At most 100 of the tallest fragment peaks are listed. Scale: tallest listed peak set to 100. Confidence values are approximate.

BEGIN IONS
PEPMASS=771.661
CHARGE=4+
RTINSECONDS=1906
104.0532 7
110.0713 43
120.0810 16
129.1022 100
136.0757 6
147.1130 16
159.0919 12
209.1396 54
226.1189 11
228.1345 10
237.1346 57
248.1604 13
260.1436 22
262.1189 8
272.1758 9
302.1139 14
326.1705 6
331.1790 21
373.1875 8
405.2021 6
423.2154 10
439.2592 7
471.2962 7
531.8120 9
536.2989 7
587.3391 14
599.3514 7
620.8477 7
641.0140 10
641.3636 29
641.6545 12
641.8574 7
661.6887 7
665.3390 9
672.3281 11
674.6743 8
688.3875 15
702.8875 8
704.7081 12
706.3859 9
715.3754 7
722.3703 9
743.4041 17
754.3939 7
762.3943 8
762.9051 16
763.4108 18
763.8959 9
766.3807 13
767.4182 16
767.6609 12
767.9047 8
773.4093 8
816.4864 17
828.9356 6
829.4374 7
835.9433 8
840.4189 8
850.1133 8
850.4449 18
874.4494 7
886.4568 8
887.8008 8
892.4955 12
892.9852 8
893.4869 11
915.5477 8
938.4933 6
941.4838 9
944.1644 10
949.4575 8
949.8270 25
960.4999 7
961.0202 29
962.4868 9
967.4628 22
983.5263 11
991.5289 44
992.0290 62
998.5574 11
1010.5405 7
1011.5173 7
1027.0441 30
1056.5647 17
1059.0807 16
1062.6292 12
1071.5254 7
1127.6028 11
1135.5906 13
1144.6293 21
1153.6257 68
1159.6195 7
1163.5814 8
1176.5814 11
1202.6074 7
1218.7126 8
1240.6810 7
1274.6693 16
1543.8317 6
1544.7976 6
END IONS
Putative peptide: HVWLTESNPVHIEHWGVFVKTPEITK [99%]
Mods: none
Elemental formula: C145H215N37O38
Calculated mass: 3082.6029 Da
Intensity explained: 50%
From protein: Glycoside hydrolase family 2 sugar binding (Amuc_0290, B2UMS6)
Location: 328-353
Taxon: Akkermansia muciniphila
What each peak is:
mz,ion
129.1022,y1-H2O
237.1346,b2
209.1396,a2
110.0713,imm H
961.0202,y16++
949.8270,y24+++
967.4628,b8
850.4449,y22+++ 13C
763.4108,y13-NH3++ 13C
816.4864,y7
120.0810,imm F
1274.6693,y22++
1059.0807,y18++
762.9051,y13-NH3++
147.1130,y1
688.3875,y6
587.3391,y5
248.1604,y2
1135.5906,a10
766.3807,b6
1062.6292,y9
892.4955,y15++
641.6545,b16+++
159.0919,imm W
641.0140,y16+++
423.2154,b3
706.3859,y18+++
531.8120,y9++
674.6743,b17+++
702.8875,y12++
915.5477,y8
840.4189,b14++
850.1133,y22+++
773.4093,y20+++
1218.7126,y11
1163.5814,b10
949.4575,b8-H2O
835.9433,y14++
887.8008,y23+++
1011.5173,b17++
536.2989,b4
1010.5405,y17++
1159.6195,y20++
405.2021,b3-H2O

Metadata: The origin of the sample is Akkermansia muciniphila ATCC BAA-835. Conditions of this sample: strain: MucT (ATCC BAA-835); material: cells; medium: basal medium; treatment: vehicle control; time: 12 h. The peptides come from proteins digested with trypsin. Mass spectrometer: Orbitrap Exploris 480. Fragmentation method: HCD.